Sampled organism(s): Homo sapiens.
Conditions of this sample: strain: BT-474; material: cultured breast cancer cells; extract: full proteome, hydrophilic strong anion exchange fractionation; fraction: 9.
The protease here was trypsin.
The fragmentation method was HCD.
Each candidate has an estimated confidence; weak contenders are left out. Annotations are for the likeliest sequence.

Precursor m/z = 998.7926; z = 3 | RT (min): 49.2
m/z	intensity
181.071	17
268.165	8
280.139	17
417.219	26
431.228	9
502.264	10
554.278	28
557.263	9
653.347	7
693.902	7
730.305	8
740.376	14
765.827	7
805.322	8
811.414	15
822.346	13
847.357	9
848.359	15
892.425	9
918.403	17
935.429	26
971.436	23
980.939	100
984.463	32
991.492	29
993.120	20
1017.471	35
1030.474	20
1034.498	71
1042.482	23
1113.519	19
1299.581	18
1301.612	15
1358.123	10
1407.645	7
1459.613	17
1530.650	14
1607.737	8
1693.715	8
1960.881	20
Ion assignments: 417.219 (y4), 554.278 (y5), 653.347 (y6), 740.376 (y7), 811.414 (y8), 971.436 (y9), 1042.482 (y10), 1113.519 (y11), 557.263 (y11++), 1299.581 (y13), 1459.613 (y14), 730.305 (y14++), 1530.650 (y15), 765.827 (y15++), 1693.715 (y16), 847.357 (y16++), 1960.881 (y19), 980.939 (y19++), 1030.474 (y20++), 1358.123 (y26++), 1407.645 (y27++), 181.071 (b1), 280.139 (b2), 822.346 (b7), 935.429 (b8), 1034.498 (b9), 805.322 (b7-NH3), 918.403 (b8-NH3), 1017.471 (b9-NH3), 993.120 (precursor-NH3+++), 268.165 (PGL internal), 431.228 (PGLY internal), 502.264 (PGLYA internal)
Proposed sequence: (+43.01)-HVNGQDQIVPGLYAC(+57.02)GEAAC(+57.02)ASVHGANR
Conf.: near certain
Molecular formula: C123H192N42O42S2 | Calculated mass: 2993.3621 Da | Precursor error: -2.0 ppm | Explained intensity: 85% | Protein match: Succinate dehydrogenase [ubiquinone] flavoprotein subunit, mitochondrial (SDHA, P31040) | Residues: 424-451 | Protein's organism: Homo sapiens | Order taken from the database: N3-Q7, P10-L12, G16-E17, G25-R28